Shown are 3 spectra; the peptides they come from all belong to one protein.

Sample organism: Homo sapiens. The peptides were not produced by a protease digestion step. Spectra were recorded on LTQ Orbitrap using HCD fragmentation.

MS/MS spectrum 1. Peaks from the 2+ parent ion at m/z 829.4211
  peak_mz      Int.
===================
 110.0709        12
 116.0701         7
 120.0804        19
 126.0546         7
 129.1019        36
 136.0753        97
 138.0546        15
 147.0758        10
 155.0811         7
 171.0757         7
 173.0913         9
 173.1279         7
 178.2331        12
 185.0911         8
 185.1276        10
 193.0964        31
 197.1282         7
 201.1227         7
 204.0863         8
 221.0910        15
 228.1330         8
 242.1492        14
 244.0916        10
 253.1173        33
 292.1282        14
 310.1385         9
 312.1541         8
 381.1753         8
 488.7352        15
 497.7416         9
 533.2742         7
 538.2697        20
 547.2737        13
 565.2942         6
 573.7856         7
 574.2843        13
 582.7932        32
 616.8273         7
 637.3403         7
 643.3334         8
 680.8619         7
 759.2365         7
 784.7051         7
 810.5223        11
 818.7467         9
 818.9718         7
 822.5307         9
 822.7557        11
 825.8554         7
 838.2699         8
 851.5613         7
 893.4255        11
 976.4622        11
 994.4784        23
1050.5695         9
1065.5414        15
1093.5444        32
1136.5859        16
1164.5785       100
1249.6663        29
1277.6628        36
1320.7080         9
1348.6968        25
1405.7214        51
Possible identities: {"MNLQRSYTVAIAGYA": "very strong, 99%"}
Interpreted peaks: imm. Y (136.0753) | int. TV-CO (173.1279) | int. AI (185.1276) | int. GY-CO (193.0964) | int. TV (201.1227) | int. GY (221.0910) | int. NL (228.1330) | int. LQ (242.1492) | y2+ (253.1173) | y3-H2O+ (292.1282) | y3+ (310.1385) | y4+ (381.1753) | b8-H2O++ (488.7352) | b8++ (497.7416) | b9-H2O++ (538.2697) | b9++ (547.2737) | y6+ (565.2942) | b10-H2O++ (573.7856) | b10-NH3++ (574.2843) | b10++ (582.7932) | b5+ (643.3334) | b7+ (893.4255) | b8-H2O+ (976.4622) | b8+ (994.4784) | a9+ (1065.5414) | b9+ (1093.5444) | a10+ (1136.5859) | b10+ (1164.5785) | a11+ (1249.6663) | b11+ (1277.6628) | a12+ (1320.7080) | b12+ (1348.6968) | b13+ (1405.7214)

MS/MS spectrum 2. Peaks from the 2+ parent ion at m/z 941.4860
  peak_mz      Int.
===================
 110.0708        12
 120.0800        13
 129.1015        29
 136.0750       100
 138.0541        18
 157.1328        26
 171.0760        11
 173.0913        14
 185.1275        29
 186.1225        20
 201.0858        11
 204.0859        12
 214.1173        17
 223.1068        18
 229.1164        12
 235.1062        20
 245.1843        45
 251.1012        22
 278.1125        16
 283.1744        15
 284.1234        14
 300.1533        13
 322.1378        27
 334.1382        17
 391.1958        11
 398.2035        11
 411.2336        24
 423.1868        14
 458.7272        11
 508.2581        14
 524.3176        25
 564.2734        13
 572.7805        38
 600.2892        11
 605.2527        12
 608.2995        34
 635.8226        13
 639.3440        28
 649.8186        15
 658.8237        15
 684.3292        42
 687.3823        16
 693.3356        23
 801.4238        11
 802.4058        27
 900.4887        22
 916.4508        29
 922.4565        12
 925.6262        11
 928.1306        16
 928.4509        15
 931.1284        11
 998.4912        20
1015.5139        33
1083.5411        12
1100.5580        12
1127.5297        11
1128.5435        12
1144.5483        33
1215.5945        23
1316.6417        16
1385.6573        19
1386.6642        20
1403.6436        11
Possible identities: {"DPGKQLYNVEATSYALL": "very strong, 99%"}
Interpreted peaks: imm. Y (136.0750) | int. AL-CO (157.1328) | int. AT (173.0913) | int. AL (185.1275) | int. GK (186.1225) | int. EA (201.0858) | int. NV (214.1173) | int. SY-CO (223.1068) | int. VE (229.1164) | int. YA (235.1062) | y2+ (245.1843) | int. SY (251.1012) | int. YN (278.1125) | int. PGK (283.1744) | int. VEA (300.1533) | int. SYA (322.1378) | int. LYN (391.1958) | b4+ (398.2035) | int. PGKQ (411.2336) | int. ATSY (423.1868) | b8++ (458.7272) | b9++ (508.2581) | int. PGKQL (524.3176) | b10-NH3++ (564.2734) | b10++ (572.7805) | b11++ (608.2995) | b6+ (639.3440) | b12-H2O++ (649.8186) | b12++ (658.8237) | int. PGKQLY (687.3823) | b13-H2O++ (693.3356) | b7+ (802.4058) | b8+ (916.4508) | b9-NH3+ (998.4912) | b9+ (1015.5139) | b10-NH3+ (1127.5297) | b10+ (1144.5483) | b11+ (1215.5945) | b12+ (1316.6417) | b13-H2O+ (1385.6573) | b13-H2O+ 13C (1386.6642)

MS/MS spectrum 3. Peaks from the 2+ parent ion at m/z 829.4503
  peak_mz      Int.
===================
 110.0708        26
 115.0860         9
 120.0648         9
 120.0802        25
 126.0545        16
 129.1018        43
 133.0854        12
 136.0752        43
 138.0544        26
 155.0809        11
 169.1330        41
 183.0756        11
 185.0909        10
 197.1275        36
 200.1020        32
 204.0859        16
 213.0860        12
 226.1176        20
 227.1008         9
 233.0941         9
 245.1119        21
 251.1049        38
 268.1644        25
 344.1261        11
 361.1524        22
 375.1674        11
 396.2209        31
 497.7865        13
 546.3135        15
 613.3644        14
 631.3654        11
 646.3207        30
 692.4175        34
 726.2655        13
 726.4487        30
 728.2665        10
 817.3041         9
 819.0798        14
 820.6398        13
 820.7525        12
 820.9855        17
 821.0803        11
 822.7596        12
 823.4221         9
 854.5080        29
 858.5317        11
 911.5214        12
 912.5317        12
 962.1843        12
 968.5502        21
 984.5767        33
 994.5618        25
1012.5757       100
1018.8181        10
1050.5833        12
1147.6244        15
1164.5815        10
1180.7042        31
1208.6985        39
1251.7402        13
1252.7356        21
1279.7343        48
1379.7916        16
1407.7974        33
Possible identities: {"ETRILLQGTPVAQMT": "very strong, 99%"}
Interpreted peaks: y1+ (120.0648) | b2-H2O+ (213.0860) | y2-H2O+ (233.0941) | y2+ (251.1049) | int. PVA (268.1644) | y3-H2O+ (361.1524) | int. PVAQ (396.2209) | b9-H2O++ (497.7865) | b10-H2O++ (546.3135) | b5+ (613.3644) | b12-H2O++ (631.3654) | y6+ (646.3207) | b6+ (726.4487) | b7+ (854.5080) | b8+ (911.5214) | b8+ 13C (912.5317) | a9+ (984.5767) | b9-H2O+ (994.5618) | b9+ (1012.5757) | a11+ (1180.7042) | b11+ (1208.6985) | a12+ (1251.7402) | b12+ (1279.7343) | a13+ (1379.7916) | b13+ (1407.7974)

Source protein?
Complement C3 (C3, P01024).